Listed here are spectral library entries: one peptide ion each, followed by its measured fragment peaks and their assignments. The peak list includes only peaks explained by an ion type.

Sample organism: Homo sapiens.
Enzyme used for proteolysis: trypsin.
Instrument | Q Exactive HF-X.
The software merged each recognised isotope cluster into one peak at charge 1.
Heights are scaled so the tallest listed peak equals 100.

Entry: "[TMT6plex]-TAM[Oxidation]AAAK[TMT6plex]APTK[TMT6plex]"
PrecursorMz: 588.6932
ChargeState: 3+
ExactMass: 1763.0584
mz_array: [230.171, 303.224, 331.219, 376.277, 402.256, 485.293, 556.332, 574.378, 627.368, 645.415, 1002.674, 1055.664, 1073.712, 1215.785, 1298.822]
intensity_array: [100, 16, 19, 26, 13, 8, 8, 51, 9, 26, 17, 33, 13, 37, 11]
label: ["tag ion", "a1+", "b1+", "y1+", "b2+", "b3-CH4SO+", "b4-CH4SO+", "y3+", "b5-CH4SO+", "y4+", "y5+", "b7-CH4SO+", "y6+", "y8+", "y9-CH4SO+"]
Confidence: secure

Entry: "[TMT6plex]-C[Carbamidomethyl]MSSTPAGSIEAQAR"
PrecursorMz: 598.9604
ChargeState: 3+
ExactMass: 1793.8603
mz_array: [158.093, 175.119, 230.171, 390.202, 445.253, 521.243, 574.296, 608.275, 677.297, 695.308, 768.360, 778.346, 796.356, 831.435, 902.472, 999.526]
intensity_array: [14, 71, 100, 29, 24, 17, 27, 24, 19, 25, 13, 14, 22, 33, 22, 16]
label: ["y1-NH3+", "y1+", "tag ion", "b1+", "y4+", "b2+", "y5+", "b3+", "b4-H2O+", "b4+", "a5+", "b5-H2O+", "b5+", "y8+", "y9+", "y10+"]
Confidence: secure

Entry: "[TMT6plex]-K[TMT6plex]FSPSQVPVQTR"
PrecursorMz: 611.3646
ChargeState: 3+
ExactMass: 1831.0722
mz_array: [101.071, 158.093, 169.134, 175.119, 197.129, 230.171, 313.151, 325.188, 404.226, 559.435, 583.320, 587.430, 600.348, 699.416, 706.503, 734.498, 793.536, 821.531, 1005.619, 1011.561, 1098.594, 1105.680, 1115.665, 1133.675, 1245.661]
intensity_array: [13, 11, 14, 31, 9, 53, 8, 16, 7, 21, 14, 28, 77, 13, 30, 23, 49, 51, 28, 33, 11, 61, 15, 100, 14]
label: ["Q immonium", "y1-NH3+", "VP-CO internal", "y1+", "VP internal", "tag ion", "PSQ internal", "QVP internal", "y3+", "a1+", "y5-NH3+", "b1+", "y5+", "y6+", "a2+", "b2+", "a3+", "b3+", "b5+", "y9+", "y10+", "a6+", "b6-H2O+", "b6+", "y11+"]
Confidence: secure